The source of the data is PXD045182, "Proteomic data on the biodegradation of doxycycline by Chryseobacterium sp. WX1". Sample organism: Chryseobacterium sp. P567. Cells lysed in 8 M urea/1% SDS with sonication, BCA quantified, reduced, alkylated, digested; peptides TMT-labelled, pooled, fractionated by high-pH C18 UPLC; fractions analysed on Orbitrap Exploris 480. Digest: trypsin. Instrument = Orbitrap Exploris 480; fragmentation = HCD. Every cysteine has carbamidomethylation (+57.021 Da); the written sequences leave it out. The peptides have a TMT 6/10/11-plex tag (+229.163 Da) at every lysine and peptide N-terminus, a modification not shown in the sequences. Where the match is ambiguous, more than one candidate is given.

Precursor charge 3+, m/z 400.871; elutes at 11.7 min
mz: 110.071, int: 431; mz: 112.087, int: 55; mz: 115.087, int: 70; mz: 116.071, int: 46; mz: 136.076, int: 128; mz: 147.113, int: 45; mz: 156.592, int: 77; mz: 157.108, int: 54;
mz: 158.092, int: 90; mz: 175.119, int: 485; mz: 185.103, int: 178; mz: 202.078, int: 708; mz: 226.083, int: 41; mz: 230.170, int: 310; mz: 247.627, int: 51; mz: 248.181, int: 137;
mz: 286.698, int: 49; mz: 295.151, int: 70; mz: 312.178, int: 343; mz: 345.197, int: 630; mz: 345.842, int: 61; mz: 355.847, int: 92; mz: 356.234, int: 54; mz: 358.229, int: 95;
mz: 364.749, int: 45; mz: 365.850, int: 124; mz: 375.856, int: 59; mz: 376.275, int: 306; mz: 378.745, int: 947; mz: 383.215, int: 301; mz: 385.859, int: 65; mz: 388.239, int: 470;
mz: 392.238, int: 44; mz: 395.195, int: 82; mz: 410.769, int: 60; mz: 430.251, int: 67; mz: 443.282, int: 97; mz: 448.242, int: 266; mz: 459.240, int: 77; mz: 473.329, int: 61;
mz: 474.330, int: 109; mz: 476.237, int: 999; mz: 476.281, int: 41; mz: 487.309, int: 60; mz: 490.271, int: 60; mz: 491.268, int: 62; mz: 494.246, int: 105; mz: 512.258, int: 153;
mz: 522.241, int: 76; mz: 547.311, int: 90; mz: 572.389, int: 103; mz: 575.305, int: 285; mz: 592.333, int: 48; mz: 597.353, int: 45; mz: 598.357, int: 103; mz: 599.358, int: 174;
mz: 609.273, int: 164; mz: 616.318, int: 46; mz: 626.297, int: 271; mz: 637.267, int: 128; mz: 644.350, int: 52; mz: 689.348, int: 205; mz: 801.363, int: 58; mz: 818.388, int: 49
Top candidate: DMVNEAHR 99%
Calculated monoisotopic mass: 1199.5920 Da | Residues whose order the peaks leave open: none
What each peak is: 110.071 imm. H, 112.087 imm. R-NH3, 156.592 y2^2, 157.108 y1-H2O, 158.092 y1-NH3, 175.119 y1, 230.170 whole tag, 247.627 y4-H2O^2, 295.151 y2-NH3, 312.178 y2, 345.197 b1, 383.215 y3, 395.195 parent-NH3^3, 448.242 a2, 476.237 b2, 494.246 y4-H2O, 512.258 y4, 547.311 a3, 575.305 b3, 609.273 y5-NH3, 626.297 y5, 689.348 b4, 801.363 b5-NH3, 818.388 b5